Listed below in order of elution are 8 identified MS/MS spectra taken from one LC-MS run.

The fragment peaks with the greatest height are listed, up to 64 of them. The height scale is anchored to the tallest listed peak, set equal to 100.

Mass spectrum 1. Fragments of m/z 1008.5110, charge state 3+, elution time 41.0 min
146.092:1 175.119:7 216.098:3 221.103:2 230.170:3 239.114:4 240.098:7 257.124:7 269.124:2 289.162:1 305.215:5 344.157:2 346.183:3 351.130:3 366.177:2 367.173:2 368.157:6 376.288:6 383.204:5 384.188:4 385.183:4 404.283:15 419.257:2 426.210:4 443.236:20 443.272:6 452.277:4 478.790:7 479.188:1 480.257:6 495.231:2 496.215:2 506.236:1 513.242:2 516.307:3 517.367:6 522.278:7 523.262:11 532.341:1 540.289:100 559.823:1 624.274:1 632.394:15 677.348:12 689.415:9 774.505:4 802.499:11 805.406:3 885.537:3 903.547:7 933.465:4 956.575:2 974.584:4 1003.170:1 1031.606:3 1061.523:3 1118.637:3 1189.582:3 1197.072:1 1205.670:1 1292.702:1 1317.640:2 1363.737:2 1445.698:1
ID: (tmtpro)-VLDGLTAGSSSASQQQQQQQHPPGNR (99%)
Matched intensity: 78% | Bond coverage: 24 of 25 | Precursor neutral mass: 3022.511 Da
Annotated peaks: y5 at 540.289 | y4 at 443.236 | b1 at 404.283 | b3 at 632.394 | y6 at 677.348 | y5-NH3 at 523.262 | b5 at 802.499 | b4 at 689.415 | internal QQ at 257.124 | b6 at 903.547 | y1 at 175.119 | b2 at 517.367 | a1 at 376.288 | whole tag at 305.215 | internal QQQ at 385.183 | b7 at 974.584 | y4-NH3 at 426.210 | y8 at 933.465 | a5 at 774.505 | y7 at 805.406 | y10 at 1189.582 | y9 at 1061.523 | y3 at 346.183 | b6-H2O at 885.537 | b8 at 1031.606 | internal SQ at 216.098 | b9 at 1118.637 | internal PPGN at 366.177 | b12 at 1363.737 | y11 at 1317.640 | b7-H2O at 956.575 | internal QQQQ at 513.242 | internal PGN at 269.124 | internal SQQ at 344.157 | y2 at 289.162 | y12 at 1445.698 | b11 at 1292.702 | b10 at 1205.670

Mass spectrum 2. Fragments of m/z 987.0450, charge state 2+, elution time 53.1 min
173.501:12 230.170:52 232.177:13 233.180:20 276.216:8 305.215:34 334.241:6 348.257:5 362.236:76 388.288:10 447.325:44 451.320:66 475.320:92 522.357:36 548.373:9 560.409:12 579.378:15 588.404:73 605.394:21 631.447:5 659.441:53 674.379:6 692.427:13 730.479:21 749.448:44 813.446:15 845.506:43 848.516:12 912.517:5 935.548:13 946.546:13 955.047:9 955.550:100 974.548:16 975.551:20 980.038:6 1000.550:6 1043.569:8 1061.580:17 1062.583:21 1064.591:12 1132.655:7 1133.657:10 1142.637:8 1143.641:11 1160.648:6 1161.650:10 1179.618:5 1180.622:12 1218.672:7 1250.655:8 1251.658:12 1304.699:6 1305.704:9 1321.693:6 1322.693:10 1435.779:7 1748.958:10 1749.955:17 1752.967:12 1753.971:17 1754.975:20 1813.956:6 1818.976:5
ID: (tmtpro)-GILAADESVGSM(ox)AK(tmtpro) (99%)
Matched intensity: 66% | Bond coverage: 12 of 13 | Precursor neutral mass: 1972.075 Da
Annotated peaks: b2 at 475.320 | b1 at 362.236 | b3 at 588.404 | y1 at 451.320 | b4 at 659.441 | y5-CH4SO at 749.448 | a2 at 447.325 | b6 at 845.506 | y2 at 522.357 | whole tag at 305.215 | y3-CH4SO at 605.394 | b5 at 730.479 | b8 M+1 at 1062.583 | b8 at 1061.580 | b7 at 974.548 | y5 at 813.446 | y4-CH4SO at 692.427 | y7-CH4SO at 935.548 | y8-CH4SO at 1064.591 | y6-CH4SO at 848.516 | a3 at 560.409 | b9-H2O M+1 at 1143.641 | a9 M+1 at 1133.657 | precursor-CH4SO++ at 955.047 | b11 M+1 at 1305.704 | b9-H2O at 1142.637 | y10-CH4SO at 1250.655 | b8-H2O at 1043.569 | a9 at 1132.655 | b9 at 1160.648 | b11 at 1304.699 | y11-CH4SO at 1321.693 | a1 at 334.241 | y6 at 912.517 | y9-CH4SO at 1179.618 | a4 at 631.447

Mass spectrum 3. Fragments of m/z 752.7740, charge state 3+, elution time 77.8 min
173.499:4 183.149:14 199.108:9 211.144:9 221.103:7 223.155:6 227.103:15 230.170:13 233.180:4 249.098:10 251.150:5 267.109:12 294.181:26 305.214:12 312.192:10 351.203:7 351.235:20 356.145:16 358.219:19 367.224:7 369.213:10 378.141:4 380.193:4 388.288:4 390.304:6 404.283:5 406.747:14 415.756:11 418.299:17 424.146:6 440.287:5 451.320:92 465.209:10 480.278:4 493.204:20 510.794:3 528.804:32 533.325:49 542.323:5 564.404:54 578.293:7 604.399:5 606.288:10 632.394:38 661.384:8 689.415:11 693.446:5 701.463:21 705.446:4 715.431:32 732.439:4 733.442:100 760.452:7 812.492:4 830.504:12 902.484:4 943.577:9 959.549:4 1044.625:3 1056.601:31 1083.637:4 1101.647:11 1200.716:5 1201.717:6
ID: (tmtpro)-LDVTPLTGVPEEHIK(tmtpro) (99%)
Matched intensity: 83% | Bond coverage: 13 of 14 | Precursor neutral mass: 2255.300 Da
Annotated peaks: b4 at 733.442 | y1 at 451.320 | y2 at 564.404 | b2 at 533.325 | b3 at 632.394 | y6++ at 528.804 | b4-H2O at 715.431 | y6 at 1056.601 | internal TPL-H2O at 294.181 | y3 at 701.463 | y3++ at 351.235 | internal PEEH at 493.204 | b1 at 418.299 | internal PEE at 356.145 | internal PE at 227.103 | internal PL-CO at 183.149 | y4-H2O++ at 406.747 | whole tag at 305.214 | internal EH at 267.109 | y4++ at 415.756 | b8 at 1101.647 | internal TPL at 312.192 | internal PLTG at 369.213 | internal EH-H2O at 249.098 | internal PEEHI at 606.288 | internal PL at 211.144 | internal TP at 199.108 | b6 at 943.577 | internal HI-CO at 223.155 | a1 at 390.304 | b9 M+1 at 1201.717 | b9 at 1200.716 | internal HI at 251.150 | a3 at 604.399 | b8-H2O at 1083.637 | internal EHI at 380.193 | a4 at 705.446 | y5 at 959.549 | b5-H2O at 812.492 | y5++ at 480.278 | b7 at 1044.625
Likely co-fragmented peptide: (tmtpro)-VEQVLSLEPQHELK(tmtpro) (3+), giving b3 at 661.384 | y3 at 693.446 | b4 at 760.452 | y4 at 830.504

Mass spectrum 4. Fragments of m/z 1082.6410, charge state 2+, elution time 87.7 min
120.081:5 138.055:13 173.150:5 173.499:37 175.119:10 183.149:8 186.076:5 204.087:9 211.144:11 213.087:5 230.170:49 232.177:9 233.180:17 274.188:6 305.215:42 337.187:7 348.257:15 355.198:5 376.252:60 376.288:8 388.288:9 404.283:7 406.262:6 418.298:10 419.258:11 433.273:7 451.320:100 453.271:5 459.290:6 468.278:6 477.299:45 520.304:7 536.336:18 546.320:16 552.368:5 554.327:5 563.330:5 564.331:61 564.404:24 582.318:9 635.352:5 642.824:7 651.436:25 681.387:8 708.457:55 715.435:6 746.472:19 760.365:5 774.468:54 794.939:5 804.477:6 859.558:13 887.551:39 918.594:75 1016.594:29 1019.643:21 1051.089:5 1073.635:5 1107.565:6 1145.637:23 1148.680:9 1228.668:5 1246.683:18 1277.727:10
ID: (tmtpro)-ATSPLIEETPIGSIK(tmtpro) (99%)
Matched intensity: 72% | Bond coverage: 12 of 14 | Precursor neutral mass: 2163.267 Da
Annotated peaks: y1 at 451.320 | y6 at 918.594 | b3 at 564.331 | b1 at 376.252 | y4 at 708.457 | b5 at 774.468 | b2 at 477.299 | whole tag at 305.215 | b6 at 887.551 | b7 at 1016.594 | y3 at 651.436 | y2 at 564.404 | b8 at 1145.637 | y7 at 1019.643 | a5 at 746.472 | b9 at 1246.683 | a3 at 536.336 | b3-H2O at 546.320 | a1 at 348.257 | a6 at 859.558 | internal PL at 211.144 | y9 at 1277.727 | y8 at 1148.680 | internal PL-CO at 183.149 | b2-H2O at 459.290 | internal PIGSI at 468.278 | internal PIGS at 355.198 | internal PLIE at 453.271 | precursor-H2O++ at 1073.635 | b9-H2O at 1228.668

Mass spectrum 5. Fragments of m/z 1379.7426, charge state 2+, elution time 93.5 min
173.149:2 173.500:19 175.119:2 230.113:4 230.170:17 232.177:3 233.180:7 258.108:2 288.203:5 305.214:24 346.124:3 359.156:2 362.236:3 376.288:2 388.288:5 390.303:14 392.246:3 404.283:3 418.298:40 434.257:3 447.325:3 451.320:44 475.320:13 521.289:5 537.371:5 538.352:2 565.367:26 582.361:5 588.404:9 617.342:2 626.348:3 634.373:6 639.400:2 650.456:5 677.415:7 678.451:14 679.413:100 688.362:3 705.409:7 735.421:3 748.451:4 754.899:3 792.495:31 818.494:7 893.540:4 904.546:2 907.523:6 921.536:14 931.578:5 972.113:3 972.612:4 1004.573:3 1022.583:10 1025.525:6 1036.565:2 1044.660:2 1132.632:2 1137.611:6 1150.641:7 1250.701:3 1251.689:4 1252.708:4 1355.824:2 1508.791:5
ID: (tmtpro)-LFLNETQTQEITEDIPMK(tmtpro) (99%)
Matched intensity: 68% | Bond coverage: 15 of 17 | Precursor neutral mass: 2757.471 Da
Annotated peaks: y3 at 679.413 | y1 at 451.320 | b1 at 418.298 | b4 at 792.495 | b2 at 565.367 | whole tag at 305.214 | a1 at 390.303 | b3 at 678.451 | b5 at 921.536 | b6 at 1022.583 | b7 at 1150.641 | y7 at 1137.611 | y5 at 907.523 | a2 at 537.371 | y2 at 582.361 | b10 at 1508.791 | a3 at 650.456 | internal TQ at 230.113 | a5 at 893.540 | b8 at 1251.689 | b6-H2O at 1004.573 | internal TED at 346.124 | y8 at 1250.701 | y6 at 1036.565 | internal ETQ at 359.156 | internal QE at 258.108 | b7-H2O at 1132.632

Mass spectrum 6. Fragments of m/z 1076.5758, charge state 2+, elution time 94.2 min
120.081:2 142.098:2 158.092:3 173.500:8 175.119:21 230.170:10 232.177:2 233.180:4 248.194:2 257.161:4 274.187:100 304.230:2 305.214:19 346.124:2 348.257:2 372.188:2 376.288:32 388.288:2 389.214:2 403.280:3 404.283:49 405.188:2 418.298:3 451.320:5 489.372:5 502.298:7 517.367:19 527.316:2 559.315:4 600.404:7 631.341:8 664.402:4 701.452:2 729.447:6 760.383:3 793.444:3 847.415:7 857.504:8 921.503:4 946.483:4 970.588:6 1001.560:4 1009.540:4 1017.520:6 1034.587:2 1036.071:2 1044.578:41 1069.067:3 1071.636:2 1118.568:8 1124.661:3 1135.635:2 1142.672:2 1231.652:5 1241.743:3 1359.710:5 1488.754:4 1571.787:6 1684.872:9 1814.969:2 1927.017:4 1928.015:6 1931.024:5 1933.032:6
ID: (tmtpro)-VLM(ox)EQLTAVSEELDVR (99%)
Matched intensity: 82% | Bond coverage: 15 of 15 | Precursor neutral mass: 2151.137 Da
Annotated peaks: y2 at 274.187 | b1 at 404.283 | precursor-CH4SO++ at 1044.578 | a1 at 376.288 | y1 at 175.119 | whole tag at 305.214 | b2 at 517.367 | y15-CH4SO at 1684.872 | y10 at 1118.568 | y5 at 631.341 | b5-CH4SO at 857.504 | y4 at 502.298 | b3-CH4SO at 600.404 | y7 at 847.415 | y9 at 1017.520 | b6-CH4SO at 970.588 | b4-CH4SO at 729.447 | y14-CH4SO at 1571.787 | y12 at 1359.710 | a2 at 489.372 | y11 at 1231.652 | y2-NH3 at 257.161 | y13 at 1488.754 | y8 at 946.483 | b5 at 921.503 | b3 at 664.402 | b4 at 793.444 | y1-NH3 at 158.092 | y6 at 760.383 | b9-CH4SO at 1241.743 | b6 at 1034.587 | y3 at 389.214 | b8-CH4SO at 1142.672 | b7-CH4SO at 1071.636 | y3-NH3 at 372.188 | b7 at 1135.635 | internal SEE at 346.124 | b14-CH4SO at 1814.969

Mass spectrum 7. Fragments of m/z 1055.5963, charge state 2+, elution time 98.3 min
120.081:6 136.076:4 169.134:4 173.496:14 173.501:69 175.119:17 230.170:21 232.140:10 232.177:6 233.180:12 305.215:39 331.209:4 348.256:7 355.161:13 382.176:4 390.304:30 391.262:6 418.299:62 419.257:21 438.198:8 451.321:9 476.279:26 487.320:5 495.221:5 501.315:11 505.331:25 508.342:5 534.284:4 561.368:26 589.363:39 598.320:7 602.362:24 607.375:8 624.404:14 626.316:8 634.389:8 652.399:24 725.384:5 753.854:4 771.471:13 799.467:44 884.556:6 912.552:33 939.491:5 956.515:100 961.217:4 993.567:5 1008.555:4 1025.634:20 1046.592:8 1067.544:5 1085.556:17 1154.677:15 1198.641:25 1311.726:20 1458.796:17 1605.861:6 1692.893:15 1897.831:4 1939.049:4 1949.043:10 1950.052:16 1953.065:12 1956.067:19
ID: (tmtpro)-LSFFLLEPGAETGLVGR (99%)
Matched intensity: 62% | Bond coverage: 12 of 16 | Precursor neutral mass: 2109.178 Da
Annotated peaks: y10 at 956.515 | b1 at 418.299 | b4 at 799.467 | whole tag at 305.215 | b5 at 912.552 | a1 at 390.304 | b2 at 505.331 | y12 at 1198.641 | b3 at 652.399 | y6 at 602.362 | y13 at 1311.726 | b6 at 1025.634 | y1 at 175.119 | y14 at 1458.796 | y11 at 1085.556 | b7 at 1154.677 | y16 at 1692.893 | a3 at 624.404 | internal EPGA at 355.161 | a4 at 771.471 | y5 at 501.315 | y2 at 232.140 | precursor-H2O++ at 1046.592 | b3-H2O at 634.389 | y15 at 1605.861 | a5 at 884.556 | imm F at 120.081 | b2-H2O at 487.320 | y11-H2O at 1067.544 | y10-NH3 at 939.491 | internal SFF at 382.176 | y3 at 331.209

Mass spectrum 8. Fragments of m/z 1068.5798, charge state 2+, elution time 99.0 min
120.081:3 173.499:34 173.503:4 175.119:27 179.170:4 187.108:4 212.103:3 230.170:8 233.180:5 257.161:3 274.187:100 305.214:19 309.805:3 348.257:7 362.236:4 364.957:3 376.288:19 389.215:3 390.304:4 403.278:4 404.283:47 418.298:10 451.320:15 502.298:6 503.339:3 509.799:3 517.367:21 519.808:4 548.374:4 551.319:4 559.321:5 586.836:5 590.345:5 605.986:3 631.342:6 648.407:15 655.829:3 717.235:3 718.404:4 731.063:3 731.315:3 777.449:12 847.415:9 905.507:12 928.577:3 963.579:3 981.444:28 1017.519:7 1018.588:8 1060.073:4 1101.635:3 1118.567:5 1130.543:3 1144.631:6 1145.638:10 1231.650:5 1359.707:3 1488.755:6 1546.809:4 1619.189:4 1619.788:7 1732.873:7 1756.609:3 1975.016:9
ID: (tmtpro)-VLMEQLTAVSEELDVR (99%)
Matched intensity: 60% | Bond coverage: 13 of 15 | Precursor neutral mass: 2135.145 Da
Annotated peaks: y2 at 274.187 | b1 at 404.283 | y1 at 175.119 | b2 at 517.367 | whole tag at 305.214 | a1 at 376.288 | b3 at 648.407 | b4 at 777.449 | b5 at 905.507 | y7 at 847.415 | b6 at 1018.588 | y9 at 1017.519 | y14 at 1619.788 | y15 at 1732.873 | y13 at 1488.755 | y5 at 631.342 | y4 at 502.298 | y11 at 1231.650 | y10 at 1118.567 | internal VS at 187.108 | precursor-NH3++ at 1060.073 | y3 at 389.215 | b7-H2O at 1101.635 | y12 at 1359.707 | y2-NH3 at 257.161
Likely co-fragmented peptide: (tmtpro)-GIDQC(cam)IPLFVEAALER (2+), giving y5 at 559.321 | b3 at 590.345 | b4 at 718.404 | y10 at 1144.631

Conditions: The sample analysed here came from Rattus norvegicus. Recorded for this sample: material: whole brain. For digestion, trypsin was used. The measurements used Orbitrap Fusion as the mass spectrometer and HCD for fragmentation.